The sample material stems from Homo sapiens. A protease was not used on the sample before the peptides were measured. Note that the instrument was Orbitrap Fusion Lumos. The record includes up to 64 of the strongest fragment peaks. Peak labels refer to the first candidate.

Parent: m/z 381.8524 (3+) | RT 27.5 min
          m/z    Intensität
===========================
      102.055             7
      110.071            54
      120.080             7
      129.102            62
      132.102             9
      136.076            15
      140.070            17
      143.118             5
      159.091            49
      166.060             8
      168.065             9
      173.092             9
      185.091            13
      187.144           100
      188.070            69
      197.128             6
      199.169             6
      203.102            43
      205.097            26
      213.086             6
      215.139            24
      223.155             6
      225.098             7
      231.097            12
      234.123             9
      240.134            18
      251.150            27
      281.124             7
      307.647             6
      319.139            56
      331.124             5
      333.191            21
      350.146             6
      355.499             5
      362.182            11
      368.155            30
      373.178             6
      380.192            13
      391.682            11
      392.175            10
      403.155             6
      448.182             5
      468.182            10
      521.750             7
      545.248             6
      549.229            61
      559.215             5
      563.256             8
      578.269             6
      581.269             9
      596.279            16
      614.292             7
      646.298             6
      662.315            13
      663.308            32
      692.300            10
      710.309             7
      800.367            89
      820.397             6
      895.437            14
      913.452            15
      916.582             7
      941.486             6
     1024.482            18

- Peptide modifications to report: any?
  Modifications to report: none.

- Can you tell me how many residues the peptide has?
  The peptide is 9 residues long.

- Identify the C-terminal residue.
  It is tryptophan (W).

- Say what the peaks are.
  205.097: y1+
333.191: y2+
663.308: y5+
800.367: y6+
913.452: y7+
521.750: y8++
231.097: b2+
391.682: y6-H2O++
392.175: y6-NH3++
895.437: y7-H2O+
1024.482: y8-H2O+
213.086: b2-H2O+
203.102: a2+
331.124: internal SNE
362.182: internal ELH-H2O
380.192: internal ELH
468.182: internal HSNE
102.055: imm(E)
110.071: imm(H)
159.091: imm(W)

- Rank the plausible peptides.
  TELHSNEKW (99%)

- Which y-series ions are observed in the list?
  y1, y2, y5, y6, y7 and y8.

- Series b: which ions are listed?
  b2.

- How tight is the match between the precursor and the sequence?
  Calculated m/z 381.8525 implies an error of -0.2 ppm.

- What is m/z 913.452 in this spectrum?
  m/z 913.452 is identified as y7+, representing the last 7 residues (LHSNEKW), charge 1+.